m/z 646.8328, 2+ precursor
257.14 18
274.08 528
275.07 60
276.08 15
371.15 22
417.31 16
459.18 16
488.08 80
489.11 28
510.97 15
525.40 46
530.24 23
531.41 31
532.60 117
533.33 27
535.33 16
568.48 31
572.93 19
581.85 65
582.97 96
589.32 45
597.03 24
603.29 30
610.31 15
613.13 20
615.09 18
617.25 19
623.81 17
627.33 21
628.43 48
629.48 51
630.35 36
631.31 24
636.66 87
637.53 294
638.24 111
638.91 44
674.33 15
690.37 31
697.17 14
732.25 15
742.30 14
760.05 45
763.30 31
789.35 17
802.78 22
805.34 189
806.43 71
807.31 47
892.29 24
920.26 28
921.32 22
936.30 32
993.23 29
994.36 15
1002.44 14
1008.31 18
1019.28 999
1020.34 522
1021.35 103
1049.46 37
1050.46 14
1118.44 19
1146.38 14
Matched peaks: 274.08: y2; 488.08: y4; 603.29: y5; 582.97: y9^2; 690.37: b5; 805.34: b6; 1019.28: b8; 371.15: y3-H2O; 533.33: a4; 637.53: prec-H2O^2; 489.11: y4+i; 806.43: b6+i; 1020.34: b8+i
Candidate: KRFEEDVDVR, probability 99%
Modified residues: none
Theoretical neutral mass: 1291.6521 Da
Mass error: -0.8 ppm
Explained intensity: 64%
Cleavages seen: 4 of 9
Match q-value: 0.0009
Protein match: Transcription termination/antitermination protein NusA (nusA, A0A1C0XJZ6)
Protein positions: 37-46
Observed mass: 1291.651 Da
Order taken from the database: R2-E5, V7-D8, V9-R10

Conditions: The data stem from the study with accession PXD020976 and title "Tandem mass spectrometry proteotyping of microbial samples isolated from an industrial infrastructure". Proteolysis: trypsin. The mass spectrometer used for acquisition was LTQ Orbitrap. The fragment scans are low resolution (about ±0.5 m/z).